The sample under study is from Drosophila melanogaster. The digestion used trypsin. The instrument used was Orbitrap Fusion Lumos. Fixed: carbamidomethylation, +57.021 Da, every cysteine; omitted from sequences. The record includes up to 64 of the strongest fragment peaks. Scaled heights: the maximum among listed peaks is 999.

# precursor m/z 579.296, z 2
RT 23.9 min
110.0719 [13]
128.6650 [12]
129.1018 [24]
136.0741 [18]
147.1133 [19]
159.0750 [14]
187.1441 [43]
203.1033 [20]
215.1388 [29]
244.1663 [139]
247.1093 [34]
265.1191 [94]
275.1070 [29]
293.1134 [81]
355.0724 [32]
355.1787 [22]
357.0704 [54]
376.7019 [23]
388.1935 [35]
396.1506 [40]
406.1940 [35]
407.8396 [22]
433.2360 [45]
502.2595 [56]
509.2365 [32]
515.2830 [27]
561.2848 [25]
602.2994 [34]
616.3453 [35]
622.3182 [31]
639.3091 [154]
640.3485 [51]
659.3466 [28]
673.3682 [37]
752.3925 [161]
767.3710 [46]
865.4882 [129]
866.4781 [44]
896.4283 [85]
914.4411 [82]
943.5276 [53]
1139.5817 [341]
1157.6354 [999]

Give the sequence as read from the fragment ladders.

The precursor ion at m/z 579.296 carries charge 2+, so its neutral mass is 1156.577 Da.

We read the y series from the C-terminus, starting from water plus a proton (19.018):
y1 147.1133: +128.0955 = K
y2 244.1663: +97.0530 = P
y4 502.2595: +258.0932 = possibly E + E
y5 639.3091: +137.0496 = H
y6 752.3925: +113.0834 = L/I
y7 865.4882: +113.0957 = L/I
From the final y ion to the whole peptide (MH+): 292.10 = a gap consistent with E + Y

Reading the b ions from the N-terminus, with a proton (1.007) as the start:
b2 293.1134: +292.1061 = a gap consistent with E + Y
b3 406.1940: +113.0806 = L/I
b(n) 914.4411: +508.2471 = a gap, left open
MH+ minus water minus the last b ion: 225.13 = a gap consistent with K + P

Reading, N- to C-terminus: [gap 292.1061]LLH[gap 258.0932]PK (unresolved stretches are given as masses). Read L as L or I.

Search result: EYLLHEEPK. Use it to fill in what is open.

EY weighs 292.106, for the gap of 292.1061.
EE weighs 258.085, for the gap of 258.0932.
Peptide mass: 1156.576 Da (calculated).

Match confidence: near certain, 99%
Annotated peaks: 110.0719: imm(H) | 129.1018: y_1-H2O | 136.0741: imm(Y) | 147.1133: y_1 | 244.1663: y_2 | 265.1191: a_2 | 275.1070: b_2-H2O | 293.1134: b_2 | 376.7019: y_6++ | 388.1935: b_3-H2O | 396.1506: int HEE | 406.1940: b_3 | 433.2360: y_7++ | 502.2595: y_4 | 509.2365: int LHEE | 639.3091: y_5 | 752.3925: y_6 | 767.3710: b_6-H2O | 865.4882: y_7 | 896.4283: b_7-H2O | 914.4411: b_7